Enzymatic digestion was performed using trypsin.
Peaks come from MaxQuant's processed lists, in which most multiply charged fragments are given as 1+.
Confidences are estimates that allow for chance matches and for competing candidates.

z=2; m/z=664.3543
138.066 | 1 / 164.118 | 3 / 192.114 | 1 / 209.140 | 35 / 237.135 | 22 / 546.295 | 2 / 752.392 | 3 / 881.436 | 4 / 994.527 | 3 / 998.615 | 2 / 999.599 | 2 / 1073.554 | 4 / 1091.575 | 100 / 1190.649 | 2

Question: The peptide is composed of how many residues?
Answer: 11 amino acid residues.

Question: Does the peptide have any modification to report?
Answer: No modification to report.

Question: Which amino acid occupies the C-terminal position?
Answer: Arginine, i.e. R.

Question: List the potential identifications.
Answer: HVPLEFSEITR (0.99)

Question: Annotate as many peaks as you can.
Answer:
  209.140 a2
  237.135 b2
  546.295 y9 2+
  752.392 y6
  881.436 y7
  994.527 y8
  1073.554 y9-H2O
  1091.575 y9
  1190.649 y10

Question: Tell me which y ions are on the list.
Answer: y6, y7, y8, y9 and y10.

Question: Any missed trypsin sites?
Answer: No missed cleavages.